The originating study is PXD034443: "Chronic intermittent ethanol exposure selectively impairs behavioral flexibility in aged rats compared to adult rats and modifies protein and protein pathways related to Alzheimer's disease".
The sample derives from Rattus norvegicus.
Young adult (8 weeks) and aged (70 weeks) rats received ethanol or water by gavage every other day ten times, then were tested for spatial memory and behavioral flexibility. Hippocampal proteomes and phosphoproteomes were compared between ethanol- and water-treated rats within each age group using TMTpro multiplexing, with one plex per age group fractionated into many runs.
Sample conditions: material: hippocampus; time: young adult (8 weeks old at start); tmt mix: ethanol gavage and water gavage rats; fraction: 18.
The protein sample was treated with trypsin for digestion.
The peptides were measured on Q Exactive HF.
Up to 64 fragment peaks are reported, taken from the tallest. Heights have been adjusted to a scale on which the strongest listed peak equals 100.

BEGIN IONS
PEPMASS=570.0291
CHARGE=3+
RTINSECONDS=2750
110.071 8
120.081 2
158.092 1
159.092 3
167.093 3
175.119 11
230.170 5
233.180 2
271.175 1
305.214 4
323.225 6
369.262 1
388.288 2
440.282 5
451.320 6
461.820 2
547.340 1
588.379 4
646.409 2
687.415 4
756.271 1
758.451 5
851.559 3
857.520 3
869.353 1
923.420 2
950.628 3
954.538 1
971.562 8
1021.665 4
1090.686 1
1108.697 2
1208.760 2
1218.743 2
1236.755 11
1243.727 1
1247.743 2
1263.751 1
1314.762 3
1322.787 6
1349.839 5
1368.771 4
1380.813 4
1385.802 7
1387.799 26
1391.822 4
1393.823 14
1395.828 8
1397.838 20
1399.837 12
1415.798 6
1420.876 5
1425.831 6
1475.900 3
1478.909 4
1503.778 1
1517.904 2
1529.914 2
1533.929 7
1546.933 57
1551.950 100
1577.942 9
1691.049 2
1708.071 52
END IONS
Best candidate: [TMTpro]-K[TMTpro]NVASQLAIR
Assignment confidence: 90%
Close rivals: none found
Mods: a TMTpro tag on the N-terminus and a TMTpro tag on K1 | Monoisotopic mass: 1707.0652 Da | Mass error: +0.1 ppm | Matched intensity: 26% | Source protein: Large ribosomal subunit protein mL45 (Mrpl45, A0A8I5ZTB9) | Residues: 114-123 | Observed mass: 1707.065 Da | Order taken from the database: none
Identified fragments:
1708.07,precursor
175.12,y1
1236.76,b6
971.56,y9
758.45,y7
1349.84,b7
1420.88,b8
687.42,y6
305.21,cleaved tag
1021.67,b4
950.63,b3
857.52,y8
851.56,b2
1108.70,b5
1208.76,a6
1218.74,b6-H2O
271.18,y2-NH3
369.26,b1^2+
1090.69,b5-H2O
158.09,y1-NH3
954.54,y9-NH3